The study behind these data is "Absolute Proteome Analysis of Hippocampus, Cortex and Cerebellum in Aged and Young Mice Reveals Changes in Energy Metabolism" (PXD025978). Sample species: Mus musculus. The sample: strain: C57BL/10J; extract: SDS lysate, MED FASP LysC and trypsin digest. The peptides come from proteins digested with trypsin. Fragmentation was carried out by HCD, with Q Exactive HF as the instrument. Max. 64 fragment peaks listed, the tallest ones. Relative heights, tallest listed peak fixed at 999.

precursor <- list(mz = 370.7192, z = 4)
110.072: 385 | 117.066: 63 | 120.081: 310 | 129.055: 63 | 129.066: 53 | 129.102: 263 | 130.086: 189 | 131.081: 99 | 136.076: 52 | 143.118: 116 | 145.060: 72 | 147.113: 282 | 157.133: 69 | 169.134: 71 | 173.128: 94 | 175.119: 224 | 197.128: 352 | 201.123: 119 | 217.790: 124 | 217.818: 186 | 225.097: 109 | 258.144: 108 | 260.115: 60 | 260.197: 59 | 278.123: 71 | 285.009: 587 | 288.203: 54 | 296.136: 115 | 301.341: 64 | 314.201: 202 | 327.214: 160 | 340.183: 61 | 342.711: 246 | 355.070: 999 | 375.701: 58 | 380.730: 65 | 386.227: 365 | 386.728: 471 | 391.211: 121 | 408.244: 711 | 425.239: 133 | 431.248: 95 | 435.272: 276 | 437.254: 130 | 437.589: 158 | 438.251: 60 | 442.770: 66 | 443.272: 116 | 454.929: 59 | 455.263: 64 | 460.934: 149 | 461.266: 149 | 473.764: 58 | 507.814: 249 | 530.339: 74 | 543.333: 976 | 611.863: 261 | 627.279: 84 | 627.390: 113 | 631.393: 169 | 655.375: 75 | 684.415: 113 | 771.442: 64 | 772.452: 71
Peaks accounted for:
  543.333 y_9(2+)
  408.244 y_10(3+)
  110.072 imm H
  120.081 imm F
  435.272 y_3
  611.863 y_10(2+)
  507.814 y_8(2+)
  175.119 y_1
  631.393 y_5
  327.214 internal-AVR
  437.589 y_11(3+) 13C
  460.934 y_12(3+)
  461.266 y_12(3+) 13C
  425.239 b_8(2+)
  437.254 y_11(3+)
  143.118 a_2
  296.136 internal-ASH
  258.144 b_3
  655.375 y_11(2+)
  278.123 internal-ASH-18
  473.764 b_9(2+)
  288.203 y_2
Best match: VASHAVRQPVFLR (firm, 99%)
Explained intensity: 43% | Backbone bonds with an ion: 10 of 12 | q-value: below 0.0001 | Order taken from the database: V6-Q8